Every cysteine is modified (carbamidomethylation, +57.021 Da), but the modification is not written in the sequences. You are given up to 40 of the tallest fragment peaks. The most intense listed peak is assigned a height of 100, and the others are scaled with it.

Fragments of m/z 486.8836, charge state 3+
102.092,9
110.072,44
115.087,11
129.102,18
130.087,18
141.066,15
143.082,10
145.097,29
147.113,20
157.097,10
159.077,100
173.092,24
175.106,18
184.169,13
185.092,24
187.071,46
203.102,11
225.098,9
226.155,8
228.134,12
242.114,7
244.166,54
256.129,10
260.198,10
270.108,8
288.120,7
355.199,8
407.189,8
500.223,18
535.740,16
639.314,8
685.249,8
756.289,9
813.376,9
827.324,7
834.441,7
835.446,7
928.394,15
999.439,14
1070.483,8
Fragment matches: 147.113: y1 +K, 244.166: y2 +P, 639.314: y5 +HEE, 813.376: y7 +SS, 407.189: y7^2, 928.394: y8 +D, 999.439: y9 +A, 500.223: y9^2, 1070.483: y10 +A, 535.740: y10^2, 187.071: b2 +DA, 288.120: b3 +T, 129.102: y1-18, 130.087: y1-17, 226.155: y2-18, 355.199: y3-18, 270.108: b3-18, 159.077: a2, 115.087: int AA-28, 143.082: int AA, 145.097: int AT-28, 173.092: int AT, 185.092: int TT-18, 203.102: int TT, 225.098: int SH, 110.072: Imm-H
Top candidate: DATTAADSSHEEPK (99%)
Modifications: none; Monoisotopic mass: 1457.6270 Da; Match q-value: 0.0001; Taxon: Caenorhabditis elegans; Order not fixed by the main ion series: D1-A2, H10-E12

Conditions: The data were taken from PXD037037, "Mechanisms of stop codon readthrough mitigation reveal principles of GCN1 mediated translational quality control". The study's record names Caenorhabditis elegans and Homo sapiens. Peptides were generated by digestion with trypsin. Instrument: Q Exactive HF; fragmentation: HCD.